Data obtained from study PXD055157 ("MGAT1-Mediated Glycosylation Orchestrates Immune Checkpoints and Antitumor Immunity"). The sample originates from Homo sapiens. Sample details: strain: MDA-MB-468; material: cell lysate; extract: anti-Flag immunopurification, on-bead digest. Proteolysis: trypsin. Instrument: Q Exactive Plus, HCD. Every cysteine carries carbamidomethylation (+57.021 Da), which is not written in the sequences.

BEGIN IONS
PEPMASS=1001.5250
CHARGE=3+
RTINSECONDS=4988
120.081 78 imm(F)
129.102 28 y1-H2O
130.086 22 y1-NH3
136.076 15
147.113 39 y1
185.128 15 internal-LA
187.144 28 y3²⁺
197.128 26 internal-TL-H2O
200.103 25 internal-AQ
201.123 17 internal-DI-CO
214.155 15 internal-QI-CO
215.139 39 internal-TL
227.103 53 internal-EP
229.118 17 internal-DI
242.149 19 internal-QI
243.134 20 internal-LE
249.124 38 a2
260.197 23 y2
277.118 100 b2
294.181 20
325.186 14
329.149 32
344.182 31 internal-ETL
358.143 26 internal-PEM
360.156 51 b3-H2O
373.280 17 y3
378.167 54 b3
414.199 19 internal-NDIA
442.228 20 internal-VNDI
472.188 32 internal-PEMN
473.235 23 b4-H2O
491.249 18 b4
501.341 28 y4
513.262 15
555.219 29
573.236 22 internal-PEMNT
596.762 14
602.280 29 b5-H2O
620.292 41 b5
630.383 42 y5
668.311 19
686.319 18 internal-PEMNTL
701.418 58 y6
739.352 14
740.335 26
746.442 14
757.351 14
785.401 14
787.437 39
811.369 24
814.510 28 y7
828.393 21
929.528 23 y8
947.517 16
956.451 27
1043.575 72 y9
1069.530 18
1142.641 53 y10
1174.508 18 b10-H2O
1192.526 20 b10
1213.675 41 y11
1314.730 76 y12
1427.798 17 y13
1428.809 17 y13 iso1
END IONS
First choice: FETLEPEMNTLAAQITAVNDIAEQLLK, 0.99
Mods: none
Chemical formula: C132H216N32O45S
Calculated mass: 3001.5318 Da
Precursor error: +7.1 ppm
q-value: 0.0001
Protein's organism: Homo sapiens
Order not shown by the fragments: F1-E2, P6-T10, L11-Q14